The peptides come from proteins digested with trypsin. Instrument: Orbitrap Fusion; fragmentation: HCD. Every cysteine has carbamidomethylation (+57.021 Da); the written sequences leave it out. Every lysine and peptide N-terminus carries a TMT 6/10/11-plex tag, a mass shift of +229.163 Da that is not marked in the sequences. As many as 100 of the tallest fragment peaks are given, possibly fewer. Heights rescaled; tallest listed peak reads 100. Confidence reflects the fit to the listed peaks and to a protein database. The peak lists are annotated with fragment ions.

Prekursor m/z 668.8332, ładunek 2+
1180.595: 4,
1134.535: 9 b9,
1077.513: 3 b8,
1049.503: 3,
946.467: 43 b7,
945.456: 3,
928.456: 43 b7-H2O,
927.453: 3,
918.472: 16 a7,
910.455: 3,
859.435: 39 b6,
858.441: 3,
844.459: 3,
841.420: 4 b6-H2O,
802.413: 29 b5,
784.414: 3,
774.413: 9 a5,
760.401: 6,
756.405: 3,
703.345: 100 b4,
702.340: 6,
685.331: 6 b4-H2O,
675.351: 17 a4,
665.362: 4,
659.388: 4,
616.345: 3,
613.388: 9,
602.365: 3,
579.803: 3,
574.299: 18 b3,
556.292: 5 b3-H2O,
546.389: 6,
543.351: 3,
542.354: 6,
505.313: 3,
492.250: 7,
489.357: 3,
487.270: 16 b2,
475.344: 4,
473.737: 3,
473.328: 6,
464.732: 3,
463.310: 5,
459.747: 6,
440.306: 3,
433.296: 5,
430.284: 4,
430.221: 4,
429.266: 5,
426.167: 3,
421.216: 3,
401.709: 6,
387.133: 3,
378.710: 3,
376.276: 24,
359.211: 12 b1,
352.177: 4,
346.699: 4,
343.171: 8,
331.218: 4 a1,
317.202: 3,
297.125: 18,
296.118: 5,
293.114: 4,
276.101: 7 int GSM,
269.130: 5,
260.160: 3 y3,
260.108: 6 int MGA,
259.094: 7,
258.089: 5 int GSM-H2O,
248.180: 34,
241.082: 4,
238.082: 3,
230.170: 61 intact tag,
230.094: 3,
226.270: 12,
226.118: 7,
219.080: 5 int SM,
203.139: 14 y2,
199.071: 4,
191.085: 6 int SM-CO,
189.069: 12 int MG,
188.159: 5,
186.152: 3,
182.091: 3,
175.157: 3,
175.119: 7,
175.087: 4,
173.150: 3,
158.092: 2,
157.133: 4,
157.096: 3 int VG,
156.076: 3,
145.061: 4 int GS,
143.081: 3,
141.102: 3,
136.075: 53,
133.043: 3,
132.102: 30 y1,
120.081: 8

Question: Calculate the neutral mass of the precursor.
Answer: The m/z less the proton mass (1.00728), all multiplied by 2, is 1335.652 Da.

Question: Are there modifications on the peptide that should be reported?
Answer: Nope.

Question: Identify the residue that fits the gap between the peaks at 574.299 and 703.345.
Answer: Between the peaks lies a gap of 129.046, matching glutamate (E), for which the residue mass is 129.043.

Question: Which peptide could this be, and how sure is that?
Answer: EQSEVGSMGAL
Estimated confidence: near certain, 99%

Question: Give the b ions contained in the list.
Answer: b1, b2, b3, b4, b5, b6, b7, b8 and b9.

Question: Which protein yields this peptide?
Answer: Protein transport protein Sec61 subunit alpha isoform 1 (SEC61A1, P61619), residues 464 to 474.

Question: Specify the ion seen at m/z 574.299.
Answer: At m/z 574.299 the ion is b3, which denotes the first 3 residues (EQS), charge 1+.

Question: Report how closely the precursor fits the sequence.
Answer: Expected m/z 668.8344; deviation -1.8 ppm.